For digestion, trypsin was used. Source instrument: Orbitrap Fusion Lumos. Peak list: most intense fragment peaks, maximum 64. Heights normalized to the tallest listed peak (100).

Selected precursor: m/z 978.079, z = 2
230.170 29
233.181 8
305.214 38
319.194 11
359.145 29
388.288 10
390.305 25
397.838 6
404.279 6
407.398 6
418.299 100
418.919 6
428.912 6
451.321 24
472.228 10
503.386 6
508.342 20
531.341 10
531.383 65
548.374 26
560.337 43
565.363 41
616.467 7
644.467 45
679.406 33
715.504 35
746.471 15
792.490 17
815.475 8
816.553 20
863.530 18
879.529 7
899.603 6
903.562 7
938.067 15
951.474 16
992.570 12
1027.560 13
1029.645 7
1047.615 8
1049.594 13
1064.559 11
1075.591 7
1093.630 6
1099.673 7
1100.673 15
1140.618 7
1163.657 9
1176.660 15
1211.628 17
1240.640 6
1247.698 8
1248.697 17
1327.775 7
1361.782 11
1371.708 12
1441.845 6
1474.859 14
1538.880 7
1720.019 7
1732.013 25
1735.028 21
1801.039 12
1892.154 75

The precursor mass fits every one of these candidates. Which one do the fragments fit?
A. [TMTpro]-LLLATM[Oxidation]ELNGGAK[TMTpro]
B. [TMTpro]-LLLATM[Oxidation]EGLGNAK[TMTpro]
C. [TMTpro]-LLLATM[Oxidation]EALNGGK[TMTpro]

[TMTpro]-LLLATM[Oxidation]EALNGGK[TMTpro], choice C. Per candidate, the matched b and y ions number 9 for A, 9 for B and 13 for C.

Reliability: confident, 99%
Ions assigned:
mz,ion
305.214,cleaved tag
390.305,a1
418.299,b1
451.321,y1
503.386,a2
508.342,y2
531.383,b2
565.363,y3
616.467,a3
644.467,b3
679.406,y4
715.504,b4
792.490,y5
816.553,b5
863.530,y6
992.570,y7
1099.673,b8-CH4SO
1163.657,b8
1176.660,y9-CH4SO
1247.698,y10-CH4SO